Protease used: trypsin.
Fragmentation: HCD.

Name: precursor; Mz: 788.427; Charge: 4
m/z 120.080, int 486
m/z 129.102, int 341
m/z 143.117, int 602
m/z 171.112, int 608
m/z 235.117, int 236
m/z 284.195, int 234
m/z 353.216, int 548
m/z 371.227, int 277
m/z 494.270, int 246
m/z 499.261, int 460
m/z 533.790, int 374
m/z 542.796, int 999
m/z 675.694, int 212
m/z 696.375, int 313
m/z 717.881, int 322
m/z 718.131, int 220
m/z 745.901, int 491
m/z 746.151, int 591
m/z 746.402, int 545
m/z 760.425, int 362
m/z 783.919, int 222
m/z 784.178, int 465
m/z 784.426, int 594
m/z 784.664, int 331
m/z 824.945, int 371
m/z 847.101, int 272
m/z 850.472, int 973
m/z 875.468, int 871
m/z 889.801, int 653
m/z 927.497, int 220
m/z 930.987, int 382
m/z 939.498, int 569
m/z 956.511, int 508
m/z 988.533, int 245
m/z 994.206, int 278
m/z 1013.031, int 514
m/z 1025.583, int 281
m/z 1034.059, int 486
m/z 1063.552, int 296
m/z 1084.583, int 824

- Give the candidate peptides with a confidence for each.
  AVISIKDLNATFQTEKIGHPHGLQITYR
Confidence in the match: confident
Runners-up: nothing close

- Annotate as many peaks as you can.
  850.472  y7
494.270  y8(2+)
1084.583  y9
542.796  y9(2+)
696.375  y12(2+)
760.425  y13(2+)
824.945  y14(2+)
875.468  y15(2+)
939.498  y16(2+)
1013.031  y17(2+)
675.694  y17(3+)
1063.552  y18(2+)
847.101  y22(3+)
889.801  y23(3+)
927.497  y24(3+)
956.511  y25(3+)
994.206  y26(3+)
745.901  y26(4+)
171.112  b2
284.195  b3
371.227  b4
1034.059  b19(2+)
533.790  y9-H2O(2+)
930.987  y16-NH3(2+)
353.216  b4-H2O
143.117  a2
783.919  precursor-H2O(4+)
784.178  precursor-NH3(4+)
235.117  internal HP
120.080  imm(F)
746.151  y26(4+) 13C
746.402  y26(4+) 13C2
784.426  precursor-NH3(4+) 13C